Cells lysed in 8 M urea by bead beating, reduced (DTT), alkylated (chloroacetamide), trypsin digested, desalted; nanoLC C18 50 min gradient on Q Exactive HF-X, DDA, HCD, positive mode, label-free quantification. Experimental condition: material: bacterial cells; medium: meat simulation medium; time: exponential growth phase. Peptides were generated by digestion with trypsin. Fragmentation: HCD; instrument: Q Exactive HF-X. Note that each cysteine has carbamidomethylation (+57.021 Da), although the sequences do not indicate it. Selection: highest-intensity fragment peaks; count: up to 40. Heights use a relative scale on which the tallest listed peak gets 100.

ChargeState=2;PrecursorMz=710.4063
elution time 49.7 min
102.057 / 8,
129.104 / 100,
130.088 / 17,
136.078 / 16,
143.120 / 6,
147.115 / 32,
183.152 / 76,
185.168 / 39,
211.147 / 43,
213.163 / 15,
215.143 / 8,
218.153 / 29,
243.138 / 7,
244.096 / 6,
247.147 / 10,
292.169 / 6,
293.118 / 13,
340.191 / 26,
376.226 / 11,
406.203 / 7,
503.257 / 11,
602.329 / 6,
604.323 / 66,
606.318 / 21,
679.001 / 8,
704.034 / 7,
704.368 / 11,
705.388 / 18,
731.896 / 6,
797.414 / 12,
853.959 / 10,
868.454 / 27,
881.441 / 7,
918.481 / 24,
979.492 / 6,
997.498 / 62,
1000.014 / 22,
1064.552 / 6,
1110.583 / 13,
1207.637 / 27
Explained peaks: y1 +K = 147.115 | y3 +TQ = 376.226 | y5 +TE = 606.318 | y6 +V = 705.388 | y7 +Y = 868.454 | y8 +E = 997.498 | y9 +I = 1110.583 | y10 +P = 1207.637 | y10^2+ = 604.323 | b2 +LV = 213.163 | y1-H2O = 129.104 | y1-NH3 = 130.088 | y8-H2O = 979.492 | a2 = 185.168 | internal PI-CO = 183.152 | internal PI = 211.147 | internal IE-CO = 215.143 | internal IE = 243.138 | internal EY = 293.118 | internal PIE = 340.191 | internal IEY = 406.203 | internal PIEY = 503.257 | internal PIEYV = 602.329 | imm E = 102.057 | imm Y = 136.078
Proposed sequence: LVPIEYVTETQK (90%)
Calculated monoisotopic mass: 1418.7657 Da
Precursor error: +22.8 ppm
Share of listed intensity explained: 80%
Cleavages seen: 8 of 11
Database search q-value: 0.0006